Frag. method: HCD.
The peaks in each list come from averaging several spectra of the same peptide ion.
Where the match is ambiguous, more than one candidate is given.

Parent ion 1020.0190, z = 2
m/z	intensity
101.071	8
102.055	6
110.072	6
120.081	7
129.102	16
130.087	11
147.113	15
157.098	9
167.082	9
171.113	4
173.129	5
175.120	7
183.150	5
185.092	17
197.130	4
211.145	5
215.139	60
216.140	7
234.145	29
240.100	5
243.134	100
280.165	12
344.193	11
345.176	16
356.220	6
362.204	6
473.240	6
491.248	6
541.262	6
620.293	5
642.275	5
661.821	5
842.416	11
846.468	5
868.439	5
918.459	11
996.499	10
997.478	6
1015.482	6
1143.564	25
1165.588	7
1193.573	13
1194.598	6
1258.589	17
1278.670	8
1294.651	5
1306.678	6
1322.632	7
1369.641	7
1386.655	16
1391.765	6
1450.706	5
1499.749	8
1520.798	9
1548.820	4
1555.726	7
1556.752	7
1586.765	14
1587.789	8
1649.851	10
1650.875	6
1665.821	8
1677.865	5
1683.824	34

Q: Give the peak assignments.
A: {"147.113": "y1+", "234.145": "y2+", "362.204": "y3+", "642.275": "y5+", "868.439": "y7+", "996.499": "y9+", "1143.564": "y10+", "1258.589": "y11+", "1386.655": "y12+", "1499.749": "y13+", "1586.765": "y14+", "1683.824": "y15+", "842.416": "y15++", "243.134": "b2+", "356.220": "b3+", "129.102": "y1-H2O+", "130.087": "y1-NH3+", "344.193": "y3-H2O+", "345.176": "y3-NH3+", "1665.821": "y15-H2O+", "215.139": "a2+", "157.098": "PS-CO internal", "167.082": "PS-H2O internal", "183.150": "LP-CO internal", "185.092": "PS internal", "211.145": "LP internal", "541.262": "PSLQD internal", "101.071": "imm Q", "102.055": "imm E", "120.081": "imm F", "216.140": "a2+ 13C", "1587.789": "y14+ 13C"}

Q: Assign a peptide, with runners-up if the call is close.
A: LELPSLQDFGALLEEQSK and a sodium ion in place of a proton (+21.982 Da), position not fixed by the fragments (almost certain)

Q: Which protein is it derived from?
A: Pyruvate dehydrogenase E1 component (aceE, P0AFG8), residues 474 to 491.

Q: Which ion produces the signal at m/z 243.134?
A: m/z 243.134 = b2+; the first 2 residues (LE), charge 1+.

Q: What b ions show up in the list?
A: b2 and b3.